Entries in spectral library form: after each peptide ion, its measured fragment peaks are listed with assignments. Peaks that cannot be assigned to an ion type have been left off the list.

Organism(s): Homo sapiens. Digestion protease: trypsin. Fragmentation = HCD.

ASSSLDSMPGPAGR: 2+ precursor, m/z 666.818
127.09(55) <PG-CO internal>
129.07(18) <AG internal>
155.08(71) <PG internal>
159.08(49) <b(2)>
173.13(19) <SL-CO internal>
175.12(80) <y(1)>
201.12(22) <SL internal>
226.12(76) <GPA internal>
228.10(56) <b(3)-H2O>
232.14(19) <y(2)>
283.14(44) <GPAG internal>
315.13(59) <b(4)-H2O>
316.15(37) <SLD internal>
323.17(17) <PGPA internal>
400.23(45) <y(4)>
457.25(61) <y(5)>
537.28(42) <y(6)-NH3>
554.31(999) <y(6)>
685.35(121) <y(7)>
772.38(280) <y(8)>
887.40(375) <y(9)>
1000.49(97) <y(10)>
1087.52(59) <y(11)>
1174.56(16) <y(12)>
Chance of being right: 0.99